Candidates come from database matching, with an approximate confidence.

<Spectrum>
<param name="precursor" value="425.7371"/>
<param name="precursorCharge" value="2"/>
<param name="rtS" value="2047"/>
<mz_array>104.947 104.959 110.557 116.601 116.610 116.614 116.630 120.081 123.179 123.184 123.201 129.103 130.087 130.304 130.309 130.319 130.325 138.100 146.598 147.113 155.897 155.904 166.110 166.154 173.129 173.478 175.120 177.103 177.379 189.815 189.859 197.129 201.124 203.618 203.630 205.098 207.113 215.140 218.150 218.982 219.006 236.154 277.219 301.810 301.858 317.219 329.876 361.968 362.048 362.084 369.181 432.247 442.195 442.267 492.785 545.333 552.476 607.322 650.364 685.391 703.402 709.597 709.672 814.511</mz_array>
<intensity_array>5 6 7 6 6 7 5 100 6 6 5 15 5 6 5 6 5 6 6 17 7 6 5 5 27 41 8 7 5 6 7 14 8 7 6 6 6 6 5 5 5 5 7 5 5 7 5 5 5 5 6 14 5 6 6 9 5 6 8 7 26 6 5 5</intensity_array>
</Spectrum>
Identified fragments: 147.113: y1 +K, 317.219: y3 +AV, 432.247: y4 +D, 545.333: y5 +I, 703.402: y7 +GT, 205.098: b2 +FG, 129.103: y1-H2O, 130.087: y1-NH3, 685.391: y7-H2O, 177.103: a2, 120.081: imm(F)
ID: FGTIDAVK (confidence 99%)
Modifications: none; Explained intensity: 37%; Bond coverage: 6 of 7; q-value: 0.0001; Protein: Alcohol dehydrogenase, iron-containing (DVU_2201, Q729Z6); Location: 44-51; Taxon: Nitratidesulfovibrio vulgaris; Precursor neutral mass: 849.460 Da

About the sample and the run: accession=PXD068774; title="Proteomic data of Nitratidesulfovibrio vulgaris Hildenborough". Species sampled: Nitratidesulfovibrio vulgaris str. Hildenborough. Sample details: strain: Hildenborough DSM 644; material: whole cell pellet; treatment: no sulfamethoxazole; dose: 0 µM; medium: hydrogen, acetate, sulfate; time: day 31, late stationary phase; extract: tryptic digest of crude extract. Enzyme: trypsin. The measurements used Orbitrap Fusion as the mass spectrometer and HCD for fragmentation.